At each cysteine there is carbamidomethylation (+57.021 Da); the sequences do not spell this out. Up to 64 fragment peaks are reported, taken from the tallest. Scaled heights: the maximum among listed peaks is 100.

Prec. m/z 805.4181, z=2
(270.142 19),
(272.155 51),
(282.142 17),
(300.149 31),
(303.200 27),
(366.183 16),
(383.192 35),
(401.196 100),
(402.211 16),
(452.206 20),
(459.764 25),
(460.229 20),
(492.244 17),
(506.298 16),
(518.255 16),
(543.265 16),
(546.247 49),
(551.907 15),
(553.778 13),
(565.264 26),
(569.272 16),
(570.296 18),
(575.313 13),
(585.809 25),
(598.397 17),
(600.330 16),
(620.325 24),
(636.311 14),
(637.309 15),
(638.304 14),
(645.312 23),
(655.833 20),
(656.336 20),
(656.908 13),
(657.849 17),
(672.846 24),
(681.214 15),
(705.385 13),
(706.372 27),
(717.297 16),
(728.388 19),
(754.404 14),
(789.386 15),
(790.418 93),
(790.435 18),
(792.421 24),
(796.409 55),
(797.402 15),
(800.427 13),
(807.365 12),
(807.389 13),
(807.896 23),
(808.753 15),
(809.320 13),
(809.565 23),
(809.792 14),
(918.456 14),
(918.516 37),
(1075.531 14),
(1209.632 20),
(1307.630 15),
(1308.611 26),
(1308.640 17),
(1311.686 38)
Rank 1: [Acetyl]-ASVTYQKPTSTTVGK [90%]
Mods: acetylation on the N-terminus
Theoretical neutral mass: 1608.8359 Da
Explained intensity: 41%
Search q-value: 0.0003
Measured neutral mass: 1608.822 Da
Order not shown by the fragments: A1-S2, Y5-Q6, P8-T12, V13-K15
Ions assigned: y3 303.200; y8 790.435; y9 918.516; y9^2 459.764; y11 1209.632; y12^2 655.833; y13^2 705.385; b3 300.149; b4 401.196; b12 1307.630; y6-NH3 575.313; b3-H2O 282.142; b4-H2O 383.192; b5-H2O 546.247; b12-H2O^2 645.312; a3 272.155; p-H2O^2 796.409; int(VTYQ) 492.244; y12^2 M+1 656.336; b12 M+1 1308.640

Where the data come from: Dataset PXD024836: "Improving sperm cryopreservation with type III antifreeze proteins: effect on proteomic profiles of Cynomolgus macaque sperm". Recorded for this sample: organism: Macaca fascicularis; material: sperm. Protease: trypsin. For these measurements the instrument was timsTOF Pro.